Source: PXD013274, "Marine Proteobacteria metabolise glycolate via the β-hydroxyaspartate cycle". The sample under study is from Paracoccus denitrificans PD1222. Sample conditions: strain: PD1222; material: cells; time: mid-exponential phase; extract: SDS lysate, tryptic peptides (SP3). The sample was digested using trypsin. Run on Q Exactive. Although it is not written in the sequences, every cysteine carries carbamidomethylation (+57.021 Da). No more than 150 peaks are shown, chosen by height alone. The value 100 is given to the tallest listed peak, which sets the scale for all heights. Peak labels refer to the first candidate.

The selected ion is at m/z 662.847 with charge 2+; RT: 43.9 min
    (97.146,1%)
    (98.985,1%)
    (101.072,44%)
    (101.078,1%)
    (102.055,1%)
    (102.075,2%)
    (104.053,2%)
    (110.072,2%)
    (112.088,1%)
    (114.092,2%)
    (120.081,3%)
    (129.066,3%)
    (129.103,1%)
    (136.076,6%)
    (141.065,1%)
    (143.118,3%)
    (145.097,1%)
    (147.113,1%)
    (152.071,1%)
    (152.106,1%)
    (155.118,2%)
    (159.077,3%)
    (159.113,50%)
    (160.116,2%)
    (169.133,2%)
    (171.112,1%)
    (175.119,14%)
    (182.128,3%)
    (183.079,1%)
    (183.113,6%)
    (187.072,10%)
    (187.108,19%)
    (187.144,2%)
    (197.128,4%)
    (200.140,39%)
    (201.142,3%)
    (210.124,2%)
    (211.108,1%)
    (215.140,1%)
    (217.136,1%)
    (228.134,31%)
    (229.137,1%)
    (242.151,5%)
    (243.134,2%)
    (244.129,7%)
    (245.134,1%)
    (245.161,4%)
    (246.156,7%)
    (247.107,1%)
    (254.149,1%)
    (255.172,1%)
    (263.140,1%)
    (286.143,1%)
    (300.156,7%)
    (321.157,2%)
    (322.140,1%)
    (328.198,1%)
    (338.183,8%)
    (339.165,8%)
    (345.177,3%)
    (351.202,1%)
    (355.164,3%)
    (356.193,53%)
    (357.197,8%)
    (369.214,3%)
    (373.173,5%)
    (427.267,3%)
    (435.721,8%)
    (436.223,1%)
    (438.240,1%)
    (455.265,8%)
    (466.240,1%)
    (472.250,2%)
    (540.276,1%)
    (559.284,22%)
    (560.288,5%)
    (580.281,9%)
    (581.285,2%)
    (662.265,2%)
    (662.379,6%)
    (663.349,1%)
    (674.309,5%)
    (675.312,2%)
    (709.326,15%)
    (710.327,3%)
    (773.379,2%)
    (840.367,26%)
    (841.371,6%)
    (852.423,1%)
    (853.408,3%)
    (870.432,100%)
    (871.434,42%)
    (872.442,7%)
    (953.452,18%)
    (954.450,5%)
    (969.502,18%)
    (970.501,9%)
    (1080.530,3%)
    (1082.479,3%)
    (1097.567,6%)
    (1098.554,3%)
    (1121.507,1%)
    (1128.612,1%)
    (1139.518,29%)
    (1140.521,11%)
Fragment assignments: 175.12 [y1 +R], 246.16 [y2 +A], 472.25 [y4 +PE], 559.28 [y5 +S], 674.31 [y6 +D], 773.38 [y7 +V], 870.43 [y8 +P], 435.72 [y8++], 969.50 [y9 +V], 1097.57 [y10 +Q], 228.13 [b2 +NL], 356.19 [b3 +Q], 455.27 [b4 +V], 852.42 [y8-H2O], 853.41 [y8-NH3], 1080.53 [y10-NH3], 540.28 [y10-H2O++], 210.12 [b2-H2O], 211.11 [b2-NH3], 338.18 [b3-H2O], 339.17 [b3-NH3], 438.24 [b4-NH3], 200.14 [a2], 328.20 [a3], 427.27 [a4], 169.13 [VP-CO internal], 197.13 [VP internal], 242.15 [LQ internal], 101.07 [immonium Q], 102.06 [immonium E], 112.09 [immonium R-NH3], 102.08 [immonium Q 13C], 201.14 [a2 13C], 229.14 [b2 13C], 357.20 [b3 13C], 436.22 [y8++ 13C], 560.29 [y5 13C], 675.31 [y6 13C], 871.43 [y8 13C], 872.44 [y8 13C2], 970.50 [y9 13C]
ID: NLQVPVDSPEAR, 0.99
Calculated mass: 1323.6783 Da; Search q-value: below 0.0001; Species: Paracoccus denitrificans; Observed mass: 1323.679 Da
Probably co-isolated: SVGELMENQYR/2 at m/z 663.31, with 187.11 [b2], 244.13 [b3], 373.17 [b4], 466.24 [y3], 580.28 [y4], 709.33 [y5], 840.37 [y6], 953.45 [y7], 1139.52 [y9]